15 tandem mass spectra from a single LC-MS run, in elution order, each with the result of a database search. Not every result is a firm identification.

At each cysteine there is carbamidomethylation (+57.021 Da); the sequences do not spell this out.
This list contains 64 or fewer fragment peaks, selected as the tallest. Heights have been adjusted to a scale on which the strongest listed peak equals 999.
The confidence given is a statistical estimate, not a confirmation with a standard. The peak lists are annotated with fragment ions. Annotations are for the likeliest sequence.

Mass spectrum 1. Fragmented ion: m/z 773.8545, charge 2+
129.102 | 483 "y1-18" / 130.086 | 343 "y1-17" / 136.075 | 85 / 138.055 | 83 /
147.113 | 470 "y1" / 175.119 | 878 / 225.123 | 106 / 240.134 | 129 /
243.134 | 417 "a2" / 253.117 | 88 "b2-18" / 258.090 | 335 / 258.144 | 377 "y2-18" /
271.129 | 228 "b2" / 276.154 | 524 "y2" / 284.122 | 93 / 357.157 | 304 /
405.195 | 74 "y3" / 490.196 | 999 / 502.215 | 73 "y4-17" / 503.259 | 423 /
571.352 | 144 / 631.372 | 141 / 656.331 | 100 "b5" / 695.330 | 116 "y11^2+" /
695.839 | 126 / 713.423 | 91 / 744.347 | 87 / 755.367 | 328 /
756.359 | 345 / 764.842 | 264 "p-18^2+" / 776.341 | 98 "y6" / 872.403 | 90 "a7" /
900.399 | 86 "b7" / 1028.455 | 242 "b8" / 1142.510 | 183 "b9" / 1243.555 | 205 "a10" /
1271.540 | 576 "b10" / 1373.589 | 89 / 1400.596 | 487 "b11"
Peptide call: [+42.0106]-DLQTRDEQNEEK
Estimated probability: 0.85
Not ruled out: another sequence or form, probability 0.15

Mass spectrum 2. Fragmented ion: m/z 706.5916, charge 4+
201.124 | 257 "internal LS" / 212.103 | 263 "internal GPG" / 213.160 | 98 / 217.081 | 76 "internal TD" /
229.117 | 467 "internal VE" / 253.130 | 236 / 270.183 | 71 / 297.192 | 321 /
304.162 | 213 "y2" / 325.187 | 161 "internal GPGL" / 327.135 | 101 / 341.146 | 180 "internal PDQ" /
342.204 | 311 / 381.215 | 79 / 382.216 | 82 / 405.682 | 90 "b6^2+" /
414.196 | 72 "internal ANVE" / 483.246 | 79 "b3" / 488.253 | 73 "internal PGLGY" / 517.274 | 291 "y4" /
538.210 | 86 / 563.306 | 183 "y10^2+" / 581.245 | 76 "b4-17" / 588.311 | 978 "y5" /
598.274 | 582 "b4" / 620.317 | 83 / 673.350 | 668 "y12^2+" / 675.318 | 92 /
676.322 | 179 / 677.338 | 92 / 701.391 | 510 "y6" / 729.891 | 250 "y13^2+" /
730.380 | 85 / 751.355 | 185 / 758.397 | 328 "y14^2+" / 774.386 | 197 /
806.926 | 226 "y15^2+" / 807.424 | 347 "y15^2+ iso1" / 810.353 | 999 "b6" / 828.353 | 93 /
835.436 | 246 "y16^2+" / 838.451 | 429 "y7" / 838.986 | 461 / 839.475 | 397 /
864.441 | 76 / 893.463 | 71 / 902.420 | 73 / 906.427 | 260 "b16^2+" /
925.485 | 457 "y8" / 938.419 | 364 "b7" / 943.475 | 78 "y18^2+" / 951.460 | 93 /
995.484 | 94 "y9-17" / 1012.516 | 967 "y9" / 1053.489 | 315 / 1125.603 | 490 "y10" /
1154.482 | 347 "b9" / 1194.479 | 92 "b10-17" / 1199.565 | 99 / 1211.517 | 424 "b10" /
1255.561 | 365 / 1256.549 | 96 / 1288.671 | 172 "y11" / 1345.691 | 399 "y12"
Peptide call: [+26.0157]-NWRDPDQTDGPGLGYLSSHIANVER
Estimated probability: 0.65
Not ruled out: another sequence or form, probability 0.35

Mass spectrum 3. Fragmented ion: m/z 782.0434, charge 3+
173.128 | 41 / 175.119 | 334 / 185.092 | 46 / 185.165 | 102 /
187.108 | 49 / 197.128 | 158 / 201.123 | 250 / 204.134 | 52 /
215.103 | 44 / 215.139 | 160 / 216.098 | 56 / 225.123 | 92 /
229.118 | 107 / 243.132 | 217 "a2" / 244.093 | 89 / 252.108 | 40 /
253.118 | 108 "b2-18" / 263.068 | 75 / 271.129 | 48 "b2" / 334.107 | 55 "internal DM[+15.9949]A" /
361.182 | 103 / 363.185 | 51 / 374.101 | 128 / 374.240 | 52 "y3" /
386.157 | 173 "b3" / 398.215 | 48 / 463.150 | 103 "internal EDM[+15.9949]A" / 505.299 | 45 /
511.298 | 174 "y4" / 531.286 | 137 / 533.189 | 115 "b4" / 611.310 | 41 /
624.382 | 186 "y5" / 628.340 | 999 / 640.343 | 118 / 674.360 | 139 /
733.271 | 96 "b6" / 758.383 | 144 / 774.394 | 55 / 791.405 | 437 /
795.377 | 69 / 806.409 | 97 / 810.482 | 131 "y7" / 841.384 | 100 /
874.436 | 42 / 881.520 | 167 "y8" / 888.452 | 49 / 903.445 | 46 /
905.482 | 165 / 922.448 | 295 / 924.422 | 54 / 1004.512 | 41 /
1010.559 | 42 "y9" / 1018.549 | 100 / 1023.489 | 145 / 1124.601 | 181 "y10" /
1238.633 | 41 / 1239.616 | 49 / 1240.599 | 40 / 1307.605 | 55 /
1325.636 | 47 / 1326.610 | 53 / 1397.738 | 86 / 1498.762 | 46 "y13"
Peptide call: [+42.0106]-VEDM[+15.9949]AELTCLNEASVLHNLK
Estimated probability: 0.85
Not ruled out: another sequence or form, probability 0.15

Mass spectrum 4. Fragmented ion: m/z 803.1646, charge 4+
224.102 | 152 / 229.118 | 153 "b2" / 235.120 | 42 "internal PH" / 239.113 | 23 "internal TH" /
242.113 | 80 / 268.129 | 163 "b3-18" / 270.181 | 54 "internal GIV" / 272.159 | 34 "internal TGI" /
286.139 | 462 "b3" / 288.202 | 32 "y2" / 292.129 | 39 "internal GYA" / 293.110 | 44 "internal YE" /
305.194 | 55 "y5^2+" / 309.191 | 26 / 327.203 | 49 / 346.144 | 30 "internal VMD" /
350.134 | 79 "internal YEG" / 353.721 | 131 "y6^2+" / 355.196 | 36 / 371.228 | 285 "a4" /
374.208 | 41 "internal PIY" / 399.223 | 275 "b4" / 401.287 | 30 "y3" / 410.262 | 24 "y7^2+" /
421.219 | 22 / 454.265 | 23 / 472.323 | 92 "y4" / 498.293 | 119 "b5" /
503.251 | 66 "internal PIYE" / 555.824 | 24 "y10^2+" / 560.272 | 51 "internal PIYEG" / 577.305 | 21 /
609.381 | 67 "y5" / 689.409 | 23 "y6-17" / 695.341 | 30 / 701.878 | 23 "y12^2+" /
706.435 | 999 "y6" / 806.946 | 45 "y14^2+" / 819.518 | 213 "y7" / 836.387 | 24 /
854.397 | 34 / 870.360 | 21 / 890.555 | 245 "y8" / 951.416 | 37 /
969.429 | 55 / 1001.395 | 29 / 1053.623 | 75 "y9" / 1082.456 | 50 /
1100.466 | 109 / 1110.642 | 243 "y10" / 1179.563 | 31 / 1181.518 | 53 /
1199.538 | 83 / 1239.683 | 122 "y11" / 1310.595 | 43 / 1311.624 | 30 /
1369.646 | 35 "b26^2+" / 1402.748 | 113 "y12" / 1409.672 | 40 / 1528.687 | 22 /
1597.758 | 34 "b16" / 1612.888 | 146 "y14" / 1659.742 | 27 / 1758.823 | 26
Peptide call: [+26.0157]-TTGIVMDSGDGVTHTVPIYEGYALPHAILR
Estimated probability: 0.90

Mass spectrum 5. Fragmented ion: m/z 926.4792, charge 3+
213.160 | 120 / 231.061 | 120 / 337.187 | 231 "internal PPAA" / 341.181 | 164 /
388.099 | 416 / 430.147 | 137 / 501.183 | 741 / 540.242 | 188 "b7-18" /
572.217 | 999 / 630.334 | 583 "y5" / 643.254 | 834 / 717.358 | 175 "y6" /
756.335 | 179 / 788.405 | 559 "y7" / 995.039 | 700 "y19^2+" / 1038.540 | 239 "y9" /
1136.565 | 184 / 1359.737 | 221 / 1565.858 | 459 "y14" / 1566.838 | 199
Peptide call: ESGLGGGAASPPAASPFLGLHIASPPNFR picked at isotope +2
Estimated probability: 0.60
Not ruled out: another sequence or form, probability 0.40

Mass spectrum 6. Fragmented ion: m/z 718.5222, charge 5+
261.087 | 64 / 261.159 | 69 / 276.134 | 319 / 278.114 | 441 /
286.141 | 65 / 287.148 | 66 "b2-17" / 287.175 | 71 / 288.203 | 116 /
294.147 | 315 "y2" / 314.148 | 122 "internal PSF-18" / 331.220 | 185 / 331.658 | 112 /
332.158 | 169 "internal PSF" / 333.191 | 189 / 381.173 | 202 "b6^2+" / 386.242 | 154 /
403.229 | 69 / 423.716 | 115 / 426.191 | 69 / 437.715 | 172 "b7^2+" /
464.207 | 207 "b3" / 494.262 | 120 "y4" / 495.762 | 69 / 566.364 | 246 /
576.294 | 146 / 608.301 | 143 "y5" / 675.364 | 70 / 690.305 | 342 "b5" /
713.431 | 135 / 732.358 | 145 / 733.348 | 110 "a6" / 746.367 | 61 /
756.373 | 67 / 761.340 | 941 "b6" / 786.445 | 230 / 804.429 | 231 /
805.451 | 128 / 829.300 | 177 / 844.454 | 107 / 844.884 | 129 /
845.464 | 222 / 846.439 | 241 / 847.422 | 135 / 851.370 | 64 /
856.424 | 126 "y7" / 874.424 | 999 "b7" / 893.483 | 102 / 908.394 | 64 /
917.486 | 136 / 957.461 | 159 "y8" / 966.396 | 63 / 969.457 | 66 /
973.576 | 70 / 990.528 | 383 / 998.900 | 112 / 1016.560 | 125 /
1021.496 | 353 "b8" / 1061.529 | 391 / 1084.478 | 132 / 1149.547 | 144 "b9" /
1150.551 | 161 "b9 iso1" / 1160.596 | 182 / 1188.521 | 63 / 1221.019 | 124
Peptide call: FRCPEALFQPSFLGMESCGIHETTFNSIM[+15.9949]K and a potassium ion in place of a proton (+37.956 Da), position not fixed by the fragments
Estimated probability: 0.40
Not ruled out: another sequence or form, probability 0.60

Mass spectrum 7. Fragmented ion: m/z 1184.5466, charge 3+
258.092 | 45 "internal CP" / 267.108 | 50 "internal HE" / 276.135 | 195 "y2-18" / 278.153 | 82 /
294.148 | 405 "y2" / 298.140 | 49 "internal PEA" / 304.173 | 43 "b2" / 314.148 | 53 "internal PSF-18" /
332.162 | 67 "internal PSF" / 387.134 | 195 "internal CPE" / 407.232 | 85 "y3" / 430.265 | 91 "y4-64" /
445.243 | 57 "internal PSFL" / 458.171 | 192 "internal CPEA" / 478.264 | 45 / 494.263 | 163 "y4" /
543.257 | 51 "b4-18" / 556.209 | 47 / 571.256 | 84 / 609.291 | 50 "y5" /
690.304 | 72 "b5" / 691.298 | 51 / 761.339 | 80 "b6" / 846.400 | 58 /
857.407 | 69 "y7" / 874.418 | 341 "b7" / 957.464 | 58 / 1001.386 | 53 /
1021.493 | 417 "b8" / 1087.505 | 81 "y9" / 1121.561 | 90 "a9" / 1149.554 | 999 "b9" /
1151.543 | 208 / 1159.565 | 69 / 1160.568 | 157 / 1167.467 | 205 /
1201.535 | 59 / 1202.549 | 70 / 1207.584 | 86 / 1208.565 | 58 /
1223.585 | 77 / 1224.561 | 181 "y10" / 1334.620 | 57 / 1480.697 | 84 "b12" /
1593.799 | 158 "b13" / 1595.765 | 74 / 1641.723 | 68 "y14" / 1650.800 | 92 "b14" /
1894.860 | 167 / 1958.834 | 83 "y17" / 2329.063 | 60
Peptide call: FRCPEALFQPSFLGMESCGIHETTFN[+0.9840]SIM[+15.9949]K
Estimated probability: 0.99

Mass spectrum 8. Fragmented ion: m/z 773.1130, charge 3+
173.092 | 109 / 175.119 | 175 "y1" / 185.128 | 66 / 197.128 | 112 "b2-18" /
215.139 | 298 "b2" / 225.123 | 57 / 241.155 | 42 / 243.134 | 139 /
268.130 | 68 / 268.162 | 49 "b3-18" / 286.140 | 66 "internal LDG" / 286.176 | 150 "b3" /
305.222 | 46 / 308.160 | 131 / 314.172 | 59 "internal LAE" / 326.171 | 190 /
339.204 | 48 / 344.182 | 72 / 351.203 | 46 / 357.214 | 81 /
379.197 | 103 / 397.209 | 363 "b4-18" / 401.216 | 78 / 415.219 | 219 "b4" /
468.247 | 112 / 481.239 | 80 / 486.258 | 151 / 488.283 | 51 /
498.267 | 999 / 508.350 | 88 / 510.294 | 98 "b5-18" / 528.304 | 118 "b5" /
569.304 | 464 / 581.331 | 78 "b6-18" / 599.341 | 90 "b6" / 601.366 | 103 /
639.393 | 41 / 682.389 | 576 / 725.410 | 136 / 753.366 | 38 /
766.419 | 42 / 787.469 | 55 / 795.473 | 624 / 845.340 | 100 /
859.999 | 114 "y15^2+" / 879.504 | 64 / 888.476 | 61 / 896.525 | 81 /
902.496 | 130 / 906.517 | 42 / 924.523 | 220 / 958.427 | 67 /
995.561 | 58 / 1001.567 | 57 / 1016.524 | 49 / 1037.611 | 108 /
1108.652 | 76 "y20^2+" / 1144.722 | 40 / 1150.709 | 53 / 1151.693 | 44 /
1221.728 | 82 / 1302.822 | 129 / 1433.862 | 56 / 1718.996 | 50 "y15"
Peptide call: TLAEIAKAELDGTILKSRPLR, carrying a sodium ion in place of a proton (+21.982 Da) at an undetermined site
Estimated probability: 0.40
Not ruled out: another sequence or form, probability 0.60

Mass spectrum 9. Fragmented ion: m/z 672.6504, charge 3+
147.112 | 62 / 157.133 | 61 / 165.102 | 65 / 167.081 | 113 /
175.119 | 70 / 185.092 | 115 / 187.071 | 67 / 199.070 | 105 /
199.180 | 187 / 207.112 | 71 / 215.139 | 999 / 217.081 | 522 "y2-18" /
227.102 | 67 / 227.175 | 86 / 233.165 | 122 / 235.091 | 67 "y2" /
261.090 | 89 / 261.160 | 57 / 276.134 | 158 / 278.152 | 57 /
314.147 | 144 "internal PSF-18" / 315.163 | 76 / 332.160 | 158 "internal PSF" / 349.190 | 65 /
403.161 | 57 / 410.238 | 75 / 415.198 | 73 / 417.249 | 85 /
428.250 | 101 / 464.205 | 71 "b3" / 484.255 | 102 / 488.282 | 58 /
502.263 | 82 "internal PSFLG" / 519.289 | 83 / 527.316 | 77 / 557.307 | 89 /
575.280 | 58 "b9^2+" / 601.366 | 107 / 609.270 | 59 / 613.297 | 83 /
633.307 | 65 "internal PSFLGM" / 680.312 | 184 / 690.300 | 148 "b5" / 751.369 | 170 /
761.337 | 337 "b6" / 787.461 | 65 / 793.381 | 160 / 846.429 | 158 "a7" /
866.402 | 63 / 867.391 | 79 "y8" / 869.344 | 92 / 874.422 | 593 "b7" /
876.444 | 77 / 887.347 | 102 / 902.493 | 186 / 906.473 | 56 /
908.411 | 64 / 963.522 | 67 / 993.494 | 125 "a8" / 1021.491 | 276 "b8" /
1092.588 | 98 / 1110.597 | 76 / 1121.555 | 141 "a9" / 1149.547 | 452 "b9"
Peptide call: FRCPEALFQPSFLGMES
Estimated probability: 0.90

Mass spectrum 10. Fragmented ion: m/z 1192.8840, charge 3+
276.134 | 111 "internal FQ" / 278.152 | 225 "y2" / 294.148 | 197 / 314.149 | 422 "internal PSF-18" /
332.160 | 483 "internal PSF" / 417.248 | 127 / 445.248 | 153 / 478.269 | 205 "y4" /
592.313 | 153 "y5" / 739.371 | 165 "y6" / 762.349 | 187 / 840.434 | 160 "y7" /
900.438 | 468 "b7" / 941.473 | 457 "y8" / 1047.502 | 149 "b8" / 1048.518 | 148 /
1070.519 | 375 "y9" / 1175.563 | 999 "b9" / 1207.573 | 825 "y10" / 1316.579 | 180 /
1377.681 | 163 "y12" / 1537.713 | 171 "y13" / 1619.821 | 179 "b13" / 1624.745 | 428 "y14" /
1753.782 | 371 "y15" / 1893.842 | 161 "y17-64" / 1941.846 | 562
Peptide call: [+26.0157]-FRCPEALFQPSFLGM[+15.9949]ESCGIHETTFNSIMK
Estimated probability: 0.50
Not ruled out: another sequence or form, probability 0.50

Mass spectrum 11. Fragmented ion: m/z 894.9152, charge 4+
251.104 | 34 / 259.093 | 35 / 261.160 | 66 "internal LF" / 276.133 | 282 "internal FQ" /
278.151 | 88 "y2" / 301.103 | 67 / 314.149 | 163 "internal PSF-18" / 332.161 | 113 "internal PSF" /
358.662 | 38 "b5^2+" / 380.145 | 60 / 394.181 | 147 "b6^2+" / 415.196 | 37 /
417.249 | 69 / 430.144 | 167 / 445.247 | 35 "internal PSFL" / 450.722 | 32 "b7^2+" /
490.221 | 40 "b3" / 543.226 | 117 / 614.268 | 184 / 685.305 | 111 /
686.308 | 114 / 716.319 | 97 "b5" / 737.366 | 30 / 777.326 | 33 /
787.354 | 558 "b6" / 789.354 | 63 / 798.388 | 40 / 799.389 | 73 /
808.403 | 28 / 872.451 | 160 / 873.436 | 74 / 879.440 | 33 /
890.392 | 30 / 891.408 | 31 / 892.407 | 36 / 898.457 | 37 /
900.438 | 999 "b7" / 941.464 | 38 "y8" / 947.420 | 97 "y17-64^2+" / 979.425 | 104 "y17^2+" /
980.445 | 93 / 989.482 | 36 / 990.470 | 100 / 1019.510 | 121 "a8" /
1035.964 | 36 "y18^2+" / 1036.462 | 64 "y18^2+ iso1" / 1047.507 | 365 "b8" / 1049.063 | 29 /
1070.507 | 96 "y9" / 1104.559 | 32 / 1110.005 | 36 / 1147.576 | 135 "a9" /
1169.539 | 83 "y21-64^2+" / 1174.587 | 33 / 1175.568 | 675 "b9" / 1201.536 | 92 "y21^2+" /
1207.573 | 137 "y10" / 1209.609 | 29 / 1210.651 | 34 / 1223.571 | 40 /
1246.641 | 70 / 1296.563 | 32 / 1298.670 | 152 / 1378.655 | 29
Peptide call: [+26.0157]-FRCPEALFQPSFLGM[+15.9949]ESCGIHETTFNSIMK
Estimated probability: 0.40
Not ruled out: another sequence or form, probability 0.60

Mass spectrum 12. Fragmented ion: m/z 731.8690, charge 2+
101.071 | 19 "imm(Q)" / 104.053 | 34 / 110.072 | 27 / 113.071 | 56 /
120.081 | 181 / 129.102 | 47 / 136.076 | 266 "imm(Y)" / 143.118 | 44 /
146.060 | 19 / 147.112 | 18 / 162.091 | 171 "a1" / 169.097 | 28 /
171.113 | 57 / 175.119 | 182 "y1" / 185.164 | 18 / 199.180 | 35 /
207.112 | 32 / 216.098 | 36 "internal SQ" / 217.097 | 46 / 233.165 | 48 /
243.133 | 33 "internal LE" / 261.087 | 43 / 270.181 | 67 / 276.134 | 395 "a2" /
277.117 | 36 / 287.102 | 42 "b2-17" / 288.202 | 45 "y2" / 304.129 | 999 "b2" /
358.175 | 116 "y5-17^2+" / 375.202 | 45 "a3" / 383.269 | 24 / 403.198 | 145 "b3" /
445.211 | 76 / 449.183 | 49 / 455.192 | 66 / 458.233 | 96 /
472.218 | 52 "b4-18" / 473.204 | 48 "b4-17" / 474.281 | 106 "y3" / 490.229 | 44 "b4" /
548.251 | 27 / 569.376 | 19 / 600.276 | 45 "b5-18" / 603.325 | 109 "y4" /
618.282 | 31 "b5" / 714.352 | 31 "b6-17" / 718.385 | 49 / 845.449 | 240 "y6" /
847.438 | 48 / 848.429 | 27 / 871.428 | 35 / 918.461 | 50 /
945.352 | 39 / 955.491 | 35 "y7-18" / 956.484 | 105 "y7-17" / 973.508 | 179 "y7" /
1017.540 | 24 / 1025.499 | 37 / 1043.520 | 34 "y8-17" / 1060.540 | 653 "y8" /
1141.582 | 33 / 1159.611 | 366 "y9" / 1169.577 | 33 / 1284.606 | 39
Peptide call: [+26.0157]-YNVSQLEEWLR
Estimated probability: 0.80
Not ruled out: another sequence or form, probability 0.20

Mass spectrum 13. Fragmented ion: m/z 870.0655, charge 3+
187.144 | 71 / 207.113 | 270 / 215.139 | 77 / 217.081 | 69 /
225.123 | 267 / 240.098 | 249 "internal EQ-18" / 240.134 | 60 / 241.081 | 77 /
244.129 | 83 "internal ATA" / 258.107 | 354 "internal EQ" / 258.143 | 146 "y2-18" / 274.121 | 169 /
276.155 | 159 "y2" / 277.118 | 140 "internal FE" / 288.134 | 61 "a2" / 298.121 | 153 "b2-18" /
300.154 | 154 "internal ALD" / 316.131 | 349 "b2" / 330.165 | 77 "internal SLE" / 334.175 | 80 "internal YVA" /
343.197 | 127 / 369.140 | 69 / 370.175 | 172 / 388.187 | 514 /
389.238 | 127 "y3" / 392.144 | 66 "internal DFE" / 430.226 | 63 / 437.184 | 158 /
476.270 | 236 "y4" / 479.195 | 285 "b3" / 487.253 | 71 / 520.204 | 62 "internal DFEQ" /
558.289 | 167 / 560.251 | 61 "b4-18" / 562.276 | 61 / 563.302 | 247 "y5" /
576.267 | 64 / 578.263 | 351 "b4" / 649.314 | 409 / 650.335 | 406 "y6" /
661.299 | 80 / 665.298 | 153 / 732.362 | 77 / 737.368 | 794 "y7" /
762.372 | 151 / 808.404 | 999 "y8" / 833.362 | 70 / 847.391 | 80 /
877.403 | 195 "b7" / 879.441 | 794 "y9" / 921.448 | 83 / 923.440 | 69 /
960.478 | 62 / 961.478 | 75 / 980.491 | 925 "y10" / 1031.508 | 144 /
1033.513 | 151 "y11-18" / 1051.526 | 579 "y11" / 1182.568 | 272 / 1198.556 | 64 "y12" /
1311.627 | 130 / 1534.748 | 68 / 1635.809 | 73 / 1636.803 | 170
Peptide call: [+42.0106]-LCYVALDFEQEM[+15.9949]ATAASSSSLEK
Estimated probability: 0.80
Not ruled out: another sequence or form, probability 0.20

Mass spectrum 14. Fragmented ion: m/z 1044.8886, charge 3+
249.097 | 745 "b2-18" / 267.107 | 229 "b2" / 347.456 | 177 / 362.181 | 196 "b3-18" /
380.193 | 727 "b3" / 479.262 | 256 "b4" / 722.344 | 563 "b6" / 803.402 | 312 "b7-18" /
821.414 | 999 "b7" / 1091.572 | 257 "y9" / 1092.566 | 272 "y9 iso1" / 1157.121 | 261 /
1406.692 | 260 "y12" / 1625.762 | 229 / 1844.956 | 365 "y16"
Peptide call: [+42.0106]-SHLVNEVPVLASPDLLSEVSEMKQDLIK
Estimated probability: 0.40
Not ruled out: another sequence or form, probability 0.60

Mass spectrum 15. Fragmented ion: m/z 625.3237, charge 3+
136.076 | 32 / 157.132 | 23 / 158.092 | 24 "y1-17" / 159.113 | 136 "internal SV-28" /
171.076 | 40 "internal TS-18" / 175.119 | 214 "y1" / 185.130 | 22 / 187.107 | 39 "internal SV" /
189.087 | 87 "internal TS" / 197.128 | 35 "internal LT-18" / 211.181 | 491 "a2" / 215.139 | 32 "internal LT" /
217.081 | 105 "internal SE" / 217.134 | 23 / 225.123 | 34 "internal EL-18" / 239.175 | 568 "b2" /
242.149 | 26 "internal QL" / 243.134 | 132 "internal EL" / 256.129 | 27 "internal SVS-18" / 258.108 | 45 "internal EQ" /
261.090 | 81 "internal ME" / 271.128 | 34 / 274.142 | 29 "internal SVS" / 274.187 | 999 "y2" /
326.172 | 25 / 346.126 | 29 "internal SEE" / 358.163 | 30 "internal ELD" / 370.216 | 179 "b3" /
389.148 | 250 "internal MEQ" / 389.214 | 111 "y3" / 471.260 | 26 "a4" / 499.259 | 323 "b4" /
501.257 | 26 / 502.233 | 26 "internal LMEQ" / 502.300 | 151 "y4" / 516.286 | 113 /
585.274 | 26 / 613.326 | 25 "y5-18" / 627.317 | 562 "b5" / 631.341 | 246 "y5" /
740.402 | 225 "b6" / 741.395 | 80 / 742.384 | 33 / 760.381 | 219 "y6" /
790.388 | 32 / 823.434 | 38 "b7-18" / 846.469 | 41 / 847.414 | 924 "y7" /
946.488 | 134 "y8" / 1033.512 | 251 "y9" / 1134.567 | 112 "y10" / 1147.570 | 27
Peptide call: [+26.0157]-VLMEQLTSVSEELDVR
Estimated probability: 0.90

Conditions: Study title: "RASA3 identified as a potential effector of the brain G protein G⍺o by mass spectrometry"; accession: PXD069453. Organism: Mus musculus. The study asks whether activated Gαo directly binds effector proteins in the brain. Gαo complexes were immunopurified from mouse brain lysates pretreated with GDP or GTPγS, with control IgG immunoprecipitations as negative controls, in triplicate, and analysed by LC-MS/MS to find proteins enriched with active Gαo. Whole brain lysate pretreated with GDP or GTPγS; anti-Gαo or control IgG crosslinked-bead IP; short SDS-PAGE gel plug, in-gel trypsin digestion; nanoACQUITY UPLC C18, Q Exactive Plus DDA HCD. Proteins were digested with trypsin. The measurements were made on Q Exactive Plus.